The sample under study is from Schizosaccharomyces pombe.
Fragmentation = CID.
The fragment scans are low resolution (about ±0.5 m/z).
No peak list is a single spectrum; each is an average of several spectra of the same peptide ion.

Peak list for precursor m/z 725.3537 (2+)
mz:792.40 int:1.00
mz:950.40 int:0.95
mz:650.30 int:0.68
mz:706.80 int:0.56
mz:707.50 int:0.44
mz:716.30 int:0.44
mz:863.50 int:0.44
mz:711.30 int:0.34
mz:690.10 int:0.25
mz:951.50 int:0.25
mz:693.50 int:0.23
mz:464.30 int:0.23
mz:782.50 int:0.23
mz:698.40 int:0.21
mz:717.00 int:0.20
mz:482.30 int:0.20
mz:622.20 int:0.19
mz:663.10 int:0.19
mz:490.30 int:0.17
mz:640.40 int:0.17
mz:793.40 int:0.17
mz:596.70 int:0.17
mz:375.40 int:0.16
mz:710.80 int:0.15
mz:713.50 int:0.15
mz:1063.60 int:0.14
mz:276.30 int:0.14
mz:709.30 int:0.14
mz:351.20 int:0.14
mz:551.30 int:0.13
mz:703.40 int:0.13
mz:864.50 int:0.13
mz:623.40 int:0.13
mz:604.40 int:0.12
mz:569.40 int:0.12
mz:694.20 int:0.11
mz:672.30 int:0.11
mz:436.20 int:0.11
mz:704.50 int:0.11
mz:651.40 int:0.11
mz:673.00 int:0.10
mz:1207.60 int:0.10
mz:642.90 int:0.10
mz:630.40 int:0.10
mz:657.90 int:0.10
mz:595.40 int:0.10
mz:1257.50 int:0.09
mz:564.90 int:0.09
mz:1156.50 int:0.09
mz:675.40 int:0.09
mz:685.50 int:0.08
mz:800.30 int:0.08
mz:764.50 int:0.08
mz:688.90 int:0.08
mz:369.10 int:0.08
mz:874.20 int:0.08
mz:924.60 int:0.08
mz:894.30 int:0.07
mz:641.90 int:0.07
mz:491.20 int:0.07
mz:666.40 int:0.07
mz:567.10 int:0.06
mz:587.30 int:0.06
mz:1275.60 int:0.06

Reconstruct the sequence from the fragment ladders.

From precursor m/z 725.3537 and charge 2+, the neutral mass comes to 1448.693 Da.

From the C-terminus, the y series, with water plus one proton (19.018) as its origin:
y2 276.30: +257.28 = possibly A + W, or E + K/Q, or R + T
y3 375.40: +99.10 = V
y4 490.30: +114.90 = D
y ion 650.30: +160.00 = possibly C + G
y ion 792.40: +142.10 = maybe A + A
y ion 863.50: +71.10 = A
y ion 950.40: +86.90 = S
y ion 1063.60: +113.20 = L/I
y ion 1207.60: +144.00 = possibly G + S
Mass difference, last y ion to MH+: 242.10 = possibly E + L/I, or K/Q + N

Reading from the N-terminal end, the b series starts at a proton (1.007):
b ion 587.30: +586.29 = a stretch of undetermined residues
b ion 800.30: +213.00 = possibly G + R, or N + V
b ion 1275.60: +475.30 = a stretch of undetermined residues
What is left from the last b ion to MH+ less water: 156.09 = R

Joining the ladders at b 1275.60 and y 276.30: 101.19 = T

That gives {242.10}{144.00}LSA{142.10}{160.00}DVTR; these steps do not settle the rest. Mass does not tell L from I, so L stands for either.

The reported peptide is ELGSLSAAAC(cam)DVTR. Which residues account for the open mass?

The gap of 242.10 is EL, calculated 242.127.
The gap of 144.00 is GS, calculated 144.053.
The gap of 142.10 is AA, calculated 142.074.
The gap of 160.00 is C(cam), calculated 160.031.
Calculated mass 1448.693 Da; observed 1448.693 Da.

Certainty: 99%
Identified fragments: 276.30 y2, 369.10 b4-H2O, 375.40 y3, 482.30 b5-H2O, 490.30 y4, 491.20 y4 M+1, 569.40 b6-H2O, 587.30 b6, 604.40 y12²⁺, 630.40 a7, 640.40 b7-H2O, 650.30 y5, 651.40 y5 M+1, 711.30 b8-H2O, 716.30 precursor-H2O²⁺, 782.50 b9-H2O, 792.40 y7, 793.40 y7 M+1, 800.30 b9, 863.50 y8, 864.50 y8 M+1, 950.40 y9, 951.50 y9 M+1, 1063.60 y10, 1156.50 b12-H2O, 1207.60 y12, 1275.60 b13